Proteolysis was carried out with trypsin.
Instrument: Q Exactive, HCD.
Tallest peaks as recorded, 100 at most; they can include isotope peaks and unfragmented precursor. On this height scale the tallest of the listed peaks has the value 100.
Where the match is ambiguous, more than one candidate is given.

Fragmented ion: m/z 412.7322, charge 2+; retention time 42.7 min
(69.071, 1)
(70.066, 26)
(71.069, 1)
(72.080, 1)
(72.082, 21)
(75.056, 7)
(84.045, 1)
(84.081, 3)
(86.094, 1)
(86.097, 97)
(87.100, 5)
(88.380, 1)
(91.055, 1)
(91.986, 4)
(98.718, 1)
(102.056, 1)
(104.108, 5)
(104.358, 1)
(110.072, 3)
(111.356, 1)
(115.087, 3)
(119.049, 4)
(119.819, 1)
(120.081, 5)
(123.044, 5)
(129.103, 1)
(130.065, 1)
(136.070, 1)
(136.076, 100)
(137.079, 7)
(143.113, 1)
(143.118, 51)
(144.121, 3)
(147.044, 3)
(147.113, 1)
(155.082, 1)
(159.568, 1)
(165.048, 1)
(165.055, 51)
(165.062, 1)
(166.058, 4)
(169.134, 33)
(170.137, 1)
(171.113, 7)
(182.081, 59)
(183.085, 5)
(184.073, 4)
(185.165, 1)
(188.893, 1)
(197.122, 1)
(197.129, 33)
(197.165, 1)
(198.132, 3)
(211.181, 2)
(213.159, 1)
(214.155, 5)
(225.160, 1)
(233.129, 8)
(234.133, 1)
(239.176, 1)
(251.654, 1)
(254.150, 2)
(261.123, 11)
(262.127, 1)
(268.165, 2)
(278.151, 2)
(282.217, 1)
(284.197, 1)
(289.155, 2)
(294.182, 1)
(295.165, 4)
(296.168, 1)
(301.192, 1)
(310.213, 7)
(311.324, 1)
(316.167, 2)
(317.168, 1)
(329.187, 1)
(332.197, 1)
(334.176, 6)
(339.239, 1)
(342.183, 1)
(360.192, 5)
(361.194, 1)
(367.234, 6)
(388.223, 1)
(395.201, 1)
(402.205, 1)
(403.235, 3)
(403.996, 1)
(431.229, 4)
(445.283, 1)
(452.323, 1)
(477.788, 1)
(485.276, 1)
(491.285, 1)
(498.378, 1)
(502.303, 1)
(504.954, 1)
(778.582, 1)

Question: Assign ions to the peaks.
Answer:
182.081	y1
295.165	y2
491.285	y4
171.113	b2
334.176	b3
431.229	b4
316.167	b3-18
143.118	a2
403.235	a4
169.134	internal-PV-28
185.165	internal-VL-28
197.129	internal-PV
213.159	internal-VL
233.129	internal-YP-28
261.123	internal-YP
310.213	internal-PVL
360.192	internal-YPV
70.066	imm(P)
72.082	imm(V)
86.097	imm(L/I)
136.076	imm(Y)
71.069	imm(P) M+1
87.100	imm(L/I) M+1
137.079	imm(Y) M+1
144.121	a2 M+1
170.137	internal-PV-28 M+1
183.085	y1 M+1
198.132	internal-PV M+1
234.133	internal-YP-28 M+1
262.127	internal-YP M+1
296.168	y2 M+1
317.168	b3-18 M+1
361.194	internal-YPV M+1

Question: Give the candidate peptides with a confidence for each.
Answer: GIYPVLY (highly likely, 90%)

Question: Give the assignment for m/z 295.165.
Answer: m/z 295.165 corresponds to y2, i.e. the last 2 residues (LY), charge 1+.

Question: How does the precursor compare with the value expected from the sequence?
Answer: Theoretical m/z = 412.7313, thus error = +2.2 ppm.

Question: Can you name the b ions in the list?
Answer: b2, b3 and b4.

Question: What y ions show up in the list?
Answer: y1, y2 and y4.